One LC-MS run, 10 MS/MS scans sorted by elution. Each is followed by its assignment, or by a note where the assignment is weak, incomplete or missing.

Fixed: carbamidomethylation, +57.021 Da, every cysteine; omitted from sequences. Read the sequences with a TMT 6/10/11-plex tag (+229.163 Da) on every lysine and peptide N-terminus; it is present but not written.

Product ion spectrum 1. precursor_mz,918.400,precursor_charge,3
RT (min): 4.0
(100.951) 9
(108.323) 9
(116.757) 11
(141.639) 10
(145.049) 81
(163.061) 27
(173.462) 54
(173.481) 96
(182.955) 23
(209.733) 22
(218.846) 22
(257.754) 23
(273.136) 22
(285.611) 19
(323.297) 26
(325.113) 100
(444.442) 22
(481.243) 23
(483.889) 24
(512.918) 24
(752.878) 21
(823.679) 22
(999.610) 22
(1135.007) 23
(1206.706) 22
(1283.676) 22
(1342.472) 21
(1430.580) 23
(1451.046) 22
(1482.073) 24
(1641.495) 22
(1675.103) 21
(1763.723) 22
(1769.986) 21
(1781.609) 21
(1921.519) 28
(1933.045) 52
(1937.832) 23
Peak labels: nothing assigned
First choice: none found

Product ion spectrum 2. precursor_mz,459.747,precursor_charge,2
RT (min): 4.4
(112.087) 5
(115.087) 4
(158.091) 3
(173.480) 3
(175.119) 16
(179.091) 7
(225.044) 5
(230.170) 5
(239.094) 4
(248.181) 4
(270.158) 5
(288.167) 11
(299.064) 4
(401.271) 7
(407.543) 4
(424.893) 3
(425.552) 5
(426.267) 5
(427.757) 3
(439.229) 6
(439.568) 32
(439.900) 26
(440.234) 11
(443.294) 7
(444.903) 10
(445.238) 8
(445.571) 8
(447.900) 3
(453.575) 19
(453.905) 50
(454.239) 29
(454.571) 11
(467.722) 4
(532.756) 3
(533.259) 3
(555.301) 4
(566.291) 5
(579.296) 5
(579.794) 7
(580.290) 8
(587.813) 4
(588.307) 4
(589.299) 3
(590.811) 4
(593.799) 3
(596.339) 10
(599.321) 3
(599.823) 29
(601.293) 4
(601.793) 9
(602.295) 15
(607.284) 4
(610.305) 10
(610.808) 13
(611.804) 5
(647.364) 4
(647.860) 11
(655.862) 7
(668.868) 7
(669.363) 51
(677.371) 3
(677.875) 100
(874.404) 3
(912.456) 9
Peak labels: nothing assigned
First choice: no peptide assigned

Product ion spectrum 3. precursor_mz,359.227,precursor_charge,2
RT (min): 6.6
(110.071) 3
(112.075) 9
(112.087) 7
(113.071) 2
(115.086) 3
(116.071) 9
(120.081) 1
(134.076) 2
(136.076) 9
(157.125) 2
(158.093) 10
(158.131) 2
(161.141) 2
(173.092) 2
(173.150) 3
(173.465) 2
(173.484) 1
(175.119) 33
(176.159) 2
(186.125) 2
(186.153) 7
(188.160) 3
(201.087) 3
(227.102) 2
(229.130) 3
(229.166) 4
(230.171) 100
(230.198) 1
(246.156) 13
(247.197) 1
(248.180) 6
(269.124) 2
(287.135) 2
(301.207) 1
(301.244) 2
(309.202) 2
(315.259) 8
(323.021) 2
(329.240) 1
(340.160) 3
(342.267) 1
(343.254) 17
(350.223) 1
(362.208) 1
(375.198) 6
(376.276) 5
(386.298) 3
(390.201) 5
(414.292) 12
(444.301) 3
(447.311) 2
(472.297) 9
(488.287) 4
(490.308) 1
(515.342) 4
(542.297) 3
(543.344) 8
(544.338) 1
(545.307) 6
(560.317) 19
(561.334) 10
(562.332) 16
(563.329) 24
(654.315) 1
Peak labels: nothing assigned
First choice: not identified

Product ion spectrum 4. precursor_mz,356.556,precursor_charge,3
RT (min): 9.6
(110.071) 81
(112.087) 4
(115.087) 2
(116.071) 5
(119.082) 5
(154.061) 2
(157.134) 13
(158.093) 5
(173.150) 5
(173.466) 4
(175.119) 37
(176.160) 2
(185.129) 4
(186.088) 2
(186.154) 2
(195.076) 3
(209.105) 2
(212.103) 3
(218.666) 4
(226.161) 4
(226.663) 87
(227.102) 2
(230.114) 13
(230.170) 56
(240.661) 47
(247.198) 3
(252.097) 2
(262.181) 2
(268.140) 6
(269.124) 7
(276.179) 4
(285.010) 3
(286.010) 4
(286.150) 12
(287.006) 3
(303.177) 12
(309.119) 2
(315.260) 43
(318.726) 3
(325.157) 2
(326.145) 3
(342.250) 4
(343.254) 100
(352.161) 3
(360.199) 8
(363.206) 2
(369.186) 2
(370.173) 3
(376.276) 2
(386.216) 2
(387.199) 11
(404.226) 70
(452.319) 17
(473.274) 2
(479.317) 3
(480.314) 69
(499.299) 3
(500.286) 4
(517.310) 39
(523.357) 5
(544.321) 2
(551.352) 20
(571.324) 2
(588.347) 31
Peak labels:
| m/z | ion |
|---|---|
| 343.254 | b1 |
| 110.071 | immonium H |
| 404.226 | y3 |
| 480.314 | b2 |
| 230.170 | whole tag |
| 240.661 | b2²⁺ |
| 315.260 | a1 |
| 517.310 | y4 |
| 175.119 | y1 |
| 588.347 | y5 |
| 551.352 | b3 |
| 452.319 | a2 |
| 230.114 | internal TQ |
| 157.134 | internal AI-CO |
| 303.177 | y2 |
| 286.150 | y2-NH3 |
| 387.199 | y3-NH3 |
| 523.357 | a3 |
| 158.093 | y1-NH3 |
| 276.179 | b3²⁺ |
| 112.087 | immonium R-NH3 |
| 500.286 | y4-NH3 |
| 185.129 | internal AI |
| 499.299 | y4-H2O |
| 212.103 | internal TQ-H2O |
| 386.216 | y3-H2O |
| 209.105 | internal HA |
| 363.206 | y6²⁺ |
| 571.324 | y5-NH3 |
First choice: LHAITQR
How sure: probable, 95%
Competing matches: none in contention
PTMs: only the fixed ones; Chemical formula: C44[13C]4H83N14[15N]O12; Calculated mass: 1066.6450 Da; Cleavages seen: 6 of 6; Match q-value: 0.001

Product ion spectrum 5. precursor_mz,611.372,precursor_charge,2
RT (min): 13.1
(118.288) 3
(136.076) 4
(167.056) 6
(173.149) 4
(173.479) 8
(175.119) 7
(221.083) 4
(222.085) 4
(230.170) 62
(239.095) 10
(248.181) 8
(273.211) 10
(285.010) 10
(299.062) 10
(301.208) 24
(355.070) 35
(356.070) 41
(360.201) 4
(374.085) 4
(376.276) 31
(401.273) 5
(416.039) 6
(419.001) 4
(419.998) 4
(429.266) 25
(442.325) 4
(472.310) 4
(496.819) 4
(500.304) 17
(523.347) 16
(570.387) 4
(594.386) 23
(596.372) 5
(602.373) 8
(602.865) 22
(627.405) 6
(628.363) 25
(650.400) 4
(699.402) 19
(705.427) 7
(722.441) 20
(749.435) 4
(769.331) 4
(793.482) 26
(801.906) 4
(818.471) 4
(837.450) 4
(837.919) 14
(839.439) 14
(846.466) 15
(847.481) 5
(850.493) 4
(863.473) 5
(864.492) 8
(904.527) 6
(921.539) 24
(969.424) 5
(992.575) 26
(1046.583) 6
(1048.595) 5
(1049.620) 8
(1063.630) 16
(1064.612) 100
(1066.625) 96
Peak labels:
| m/z | ion |
|---|---|
| 230.170 | whole tag |
| 376.276 | y1 |
| 793.482 | y5 |
| 628.363 | b4 |
| 429.266 | b2 |
| 921.539 | y6 |
| 301.208 | b1 |
| 594.386 | y3 |
| 602.865 | prec-NH3²⁺ |
| 722.441 | y4 |
| 699.402 | b5 |
| 500.304 | b3 |
| 523.347 | y2 |
| 846.466 | b6 |
| 273.211 | a1 |
| 602.373 | prec-H2O²⁺ |
| 401.273 | a2 |
| 818.471 | a6 |
| 472.310 | a3 |
First choice: AQAQAFK
How sure: probable, 90%
Competing matches: none in contention
PTMs: only the fixed ones; Chemical formula: C50[13C]8H94N12[15N]2O14; Calculated mass: 1220.7283 Da; Cleavages seen: 6 of 6; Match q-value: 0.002

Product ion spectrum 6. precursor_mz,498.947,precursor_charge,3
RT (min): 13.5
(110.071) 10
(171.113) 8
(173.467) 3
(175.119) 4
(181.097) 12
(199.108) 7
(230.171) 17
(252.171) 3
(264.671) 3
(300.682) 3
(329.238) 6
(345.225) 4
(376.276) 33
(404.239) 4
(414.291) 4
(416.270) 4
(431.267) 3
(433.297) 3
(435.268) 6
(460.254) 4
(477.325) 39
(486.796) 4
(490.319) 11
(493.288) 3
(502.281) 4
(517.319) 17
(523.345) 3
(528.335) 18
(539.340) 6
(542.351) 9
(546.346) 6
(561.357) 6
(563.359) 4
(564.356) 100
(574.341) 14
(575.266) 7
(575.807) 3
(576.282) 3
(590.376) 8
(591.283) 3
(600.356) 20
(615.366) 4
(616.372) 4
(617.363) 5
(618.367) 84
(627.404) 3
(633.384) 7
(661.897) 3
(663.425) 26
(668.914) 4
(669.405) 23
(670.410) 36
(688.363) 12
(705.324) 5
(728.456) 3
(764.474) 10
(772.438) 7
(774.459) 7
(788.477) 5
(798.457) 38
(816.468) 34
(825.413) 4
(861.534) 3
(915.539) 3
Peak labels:
| m/z | ion |
|---|---|
| 670.410 | b4 |
| 230.171 | whole tag |
| 688.363 | y6 |
| 110.071 | immonium H |
| 542.351 | b3 |
| 345.225 | y3 |
| 414.291 | b2 |
| 460.254 | y4 |
| 175.119 | y1 |
| 404.239 | b5²⁺ |
| 575.807 | b8²⁺ |
First choice: ALQQHLDDVAR
How sure: favoured, 80%
Competing matches: none in contention

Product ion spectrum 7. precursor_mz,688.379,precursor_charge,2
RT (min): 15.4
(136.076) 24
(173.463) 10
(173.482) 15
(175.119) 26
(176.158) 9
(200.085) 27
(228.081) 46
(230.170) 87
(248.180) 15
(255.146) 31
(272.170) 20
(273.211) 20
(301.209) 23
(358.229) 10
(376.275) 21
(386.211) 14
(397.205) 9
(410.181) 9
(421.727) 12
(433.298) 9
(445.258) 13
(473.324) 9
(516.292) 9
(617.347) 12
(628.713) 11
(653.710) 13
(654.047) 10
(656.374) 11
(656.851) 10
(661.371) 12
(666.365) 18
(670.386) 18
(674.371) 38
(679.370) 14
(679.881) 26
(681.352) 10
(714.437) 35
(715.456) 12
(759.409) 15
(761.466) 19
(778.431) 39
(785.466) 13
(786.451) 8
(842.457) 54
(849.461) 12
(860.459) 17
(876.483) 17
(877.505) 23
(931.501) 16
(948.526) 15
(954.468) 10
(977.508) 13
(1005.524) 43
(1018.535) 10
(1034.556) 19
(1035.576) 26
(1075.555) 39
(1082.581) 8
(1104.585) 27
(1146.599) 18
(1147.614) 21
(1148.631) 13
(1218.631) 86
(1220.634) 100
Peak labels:
| m/z | ion |
|---|---|
| 230.170 | whole tag |
| 842.457 | b8 |
| 1005.524 | b9 |
| 1075.555 | y11 |
| 674.371 | b6 |
| 255.146 | y2-NH3 |
| 1104.585 | b10 |
| 175.119 | y1 |
| 136.076 | immonium Y |
| 301.209 | b1 |
| 273.211 | a1 |
| 272.170 | y2 |
| 860.459 | y8 |
| 931.501 | y9 |
| 759.409 | y7 |
| 679.370 | prec-H2O²⁺ |
| 445.258 | b3 |
| 421.727 | y8-H2O²⁺ |
| 617.347 | b5 |
| 1018.535 | y10 |
| 358.229 | b2 |
| 516.292 | b4 |
First choice: AGSATGPAYVPR
How sure: probable, 90%
Competing matches: none in contention
PTMs: only the fixed ones; Chemical formula: C58[13C]4H99N16[15N]O18; Calculated mass: 1374.7459 Da; Cleavages seen: 10 of 11

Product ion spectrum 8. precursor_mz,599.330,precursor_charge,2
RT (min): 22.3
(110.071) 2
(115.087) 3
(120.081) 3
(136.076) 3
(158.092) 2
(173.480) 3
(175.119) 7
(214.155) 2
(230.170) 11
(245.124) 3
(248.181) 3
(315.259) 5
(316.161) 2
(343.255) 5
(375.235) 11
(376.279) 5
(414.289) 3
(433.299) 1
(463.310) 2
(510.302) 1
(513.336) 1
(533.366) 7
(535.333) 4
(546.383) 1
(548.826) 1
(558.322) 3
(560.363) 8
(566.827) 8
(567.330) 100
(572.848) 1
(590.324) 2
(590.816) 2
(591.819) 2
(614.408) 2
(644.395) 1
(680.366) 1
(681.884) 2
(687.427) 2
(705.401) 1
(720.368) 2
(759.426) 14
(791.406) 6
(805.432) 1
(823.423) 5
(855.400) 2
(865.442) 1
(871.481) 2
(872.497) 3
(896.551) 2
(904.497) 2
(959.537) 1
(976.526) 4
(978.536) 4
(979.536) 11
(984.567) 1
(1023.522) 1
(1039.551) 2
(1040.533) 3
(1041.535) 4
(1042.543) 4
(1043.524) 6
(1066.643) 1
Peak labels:
| m/z | ion |
|---|---|
| 567.330 | prec-CH4SO²⁺ |
| 759.426 | b5-CH4SO |
| 230.170 | whole tag |
| 375.235 | y3 |
| 533.366 | a3 |
| 175.119 | y1 |
| 791.406 | y7-CH4SO |
| 343.255 | b1 |
| 315.259 | a1 |
| 823.423 | b5 |
| 245.124 | y2-NH3 |
| 120.081 | immonium F |
| 414.289 | b2 |
| 855.400 | y7 |
| 158.092 | y1-NH3 |
| 590.816 | prec-NH3²⁺ |
| 720.368 | y6-CH4SO |
| 590.324 | prec-H2O²⁺ |
| 959.537 | b7-CH4SO |
| 644.395 | b4-CH4SO |
First choice: IAFM[Oxidation]DLSR
How sure: uncertain, 45%
Competing matches: none in contention

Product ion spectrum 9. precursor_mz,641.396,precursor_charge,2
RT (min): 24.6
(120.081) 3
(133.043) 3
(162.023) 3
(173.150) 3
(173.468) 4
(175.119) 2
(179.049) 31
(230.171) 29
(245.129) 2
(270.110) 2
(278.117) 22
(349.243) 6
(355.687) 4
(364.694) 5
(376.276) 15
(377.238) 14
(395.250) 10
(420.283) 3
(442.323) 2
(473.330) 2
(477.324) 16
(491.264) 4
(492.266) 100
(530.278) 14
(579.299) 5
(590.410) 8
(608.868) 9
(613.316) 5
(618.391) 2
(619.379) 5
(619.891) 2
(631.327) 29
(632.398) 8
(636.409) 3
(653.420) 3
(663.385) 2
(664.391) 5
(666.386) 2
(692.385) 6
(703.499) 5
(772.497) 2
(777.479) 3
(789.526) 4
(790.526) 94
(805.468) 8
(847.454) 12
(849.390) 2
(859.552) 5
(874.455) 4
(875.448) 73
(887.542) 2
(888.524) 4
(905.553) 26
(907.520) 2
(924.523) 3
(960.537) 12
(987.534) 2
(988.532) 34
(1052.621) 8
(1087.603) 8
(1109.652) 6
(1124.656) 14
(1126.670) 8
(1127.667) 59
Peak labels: nothing assigned
First choice: no confident match

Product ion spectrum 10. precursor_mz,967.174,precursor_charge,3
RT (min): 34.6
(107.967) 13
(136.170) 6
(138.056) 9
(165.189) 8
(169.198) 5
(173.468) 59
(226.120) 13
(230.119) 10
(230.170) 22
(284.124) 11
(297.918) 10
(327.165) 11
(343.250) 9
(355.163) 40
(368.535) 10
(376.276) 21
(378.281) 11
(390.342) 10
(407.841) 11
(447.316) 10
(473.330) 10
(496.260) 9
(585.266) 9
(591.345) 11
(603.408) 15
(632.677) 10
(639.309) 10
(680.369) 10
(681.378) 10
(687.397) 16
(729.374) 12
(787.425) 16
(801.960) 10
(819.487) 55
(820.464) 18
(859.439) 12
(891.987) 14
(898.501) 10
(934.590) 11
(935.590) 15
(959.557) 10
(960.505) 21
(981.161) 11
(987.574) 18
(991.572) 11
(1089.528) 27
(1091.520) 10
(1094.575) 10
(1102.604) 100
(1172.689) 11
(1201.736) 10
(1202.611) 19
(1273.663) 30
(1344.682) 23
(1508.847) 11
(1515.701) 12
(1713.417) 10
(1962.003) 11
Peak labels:
| m/z | ion |
|---|---|
| 1102.604 | b8 |
| 819.487 | b5 |
| 355.163 | internal PQE |
| 1273.663 | y11 |
| 1089.528 | y9 |
| 1344.682 | y12 |
| 230.170 | whole tag |
| 960.505 | y8 |
| 1202.611 | y10 |
| 987.574 | b7 |
| 687.397 | y5 |
| 603.408 | b3 |
| 859.439 | y7 |
| 284.124 | internal PAD |
| 343.250 | b1 |
First choice: LLFSEPADPQEVAALETGDLVYHR
How sure: secure, 99%
Competing matches: none in contention
PTMs: only the fixed ones; Chemical formula: C128[13C]4H204N31[15N]O41; Calculated mass: 2898.4966 Da; Cleavages seen: 12 of 23; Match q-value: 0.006

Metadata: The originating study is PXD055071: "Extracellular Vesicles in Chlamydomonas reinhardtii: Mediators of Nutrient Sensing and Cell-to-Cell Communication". Sample origin: Chlamydomonas reinhardtii. Experimental condition: material: extracellular vesicles from culture medium. The peptides come from proteins digested with trypsin. Acquisition details: instrument Orbitrap Fusion, fragmentation HCD.